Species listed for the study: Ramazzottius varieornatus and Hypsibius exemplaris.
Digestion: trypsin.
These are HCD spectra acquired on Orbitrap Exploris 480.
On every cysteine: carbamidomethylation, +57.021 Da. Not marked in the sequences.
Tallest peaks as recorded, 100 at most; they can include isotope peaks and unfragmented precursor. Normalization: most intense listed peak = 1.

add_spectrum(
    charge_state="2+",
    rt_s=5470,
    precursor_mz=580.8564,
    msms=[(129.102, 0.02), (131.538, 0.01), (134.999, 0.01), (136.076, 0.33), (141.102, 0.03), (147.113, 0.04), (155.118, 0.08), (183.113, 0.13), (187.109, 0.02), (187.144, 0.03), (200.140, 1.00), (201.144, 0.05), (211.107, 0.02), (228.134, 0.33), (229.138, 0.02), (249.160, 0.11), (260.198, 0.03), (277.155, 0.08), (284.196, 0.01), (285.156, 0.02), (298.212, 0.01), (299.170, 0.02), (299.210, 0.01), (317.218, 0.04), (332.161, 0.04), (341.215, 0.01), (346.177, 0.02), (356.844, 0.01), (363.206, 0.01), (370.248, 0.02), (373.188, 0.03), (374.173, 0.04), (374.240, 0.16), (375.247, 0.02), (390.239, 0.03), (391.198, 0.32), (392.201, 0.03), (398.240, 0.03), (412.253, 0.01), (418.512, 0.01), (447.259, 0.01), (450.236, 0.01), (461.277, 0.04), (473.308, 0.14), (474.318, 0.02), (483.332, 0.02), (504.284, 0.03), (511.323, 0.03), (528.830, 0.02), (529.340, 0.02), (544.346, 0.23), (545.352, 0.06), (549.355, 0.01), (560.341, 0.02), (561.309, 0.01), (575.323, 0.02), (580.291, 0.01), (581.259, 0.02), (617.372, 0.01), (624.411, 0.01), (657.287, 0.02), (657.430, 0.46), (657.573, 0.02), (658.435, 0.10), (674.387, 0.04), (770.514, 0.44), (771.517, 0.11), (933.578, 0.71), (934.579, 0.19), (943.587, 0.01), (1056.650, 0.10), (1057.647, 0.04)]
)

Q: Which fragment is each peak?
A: y1-H2O+ at 129.102, immonium Y at 136.076, y1+ at 147.113, a2+ at 200.140, a2+ isotope at 201.144, b2-NH3+ at 211.107, b2+ at 228.134, b2+ isotope at 229.138, internal-LY-CO at 249.160, y2+ at 260.198, internal-LY at 277.155, internal-IAV at 284.196, internal-AVGG at 285.156, internal-IIA at 298.212, y3-H2O+ at 299.210, y3+ at 317.218, a3+ at 363.206, b3-H2O+ at 373.188, b3-NH3+ at 374.173, y4+ at 374.240, y4+ isotope at 375.247, internal-LYI at 390.239, b3+ at 391.198, b3+ isotope at 392.201, internal-YIIA at 461.277, y5+ at 473.308, b4+ at 504.284, y6+ at 544.346, y6+ isotope at 545.352, b5+ at 617.372, y7+ at 657.430, y7+ isotope at 658.435, y8+ at 770.514, y8+ isotope at 771.517, y9+ at 933.578, y9+ isotope at 934.579

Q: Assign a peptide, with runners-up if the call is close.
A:
  NLYIIAVGGIK [99%]

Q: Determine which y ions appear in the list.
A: y1, y2, y3, y4, y5, y6, y7, y8 and y9.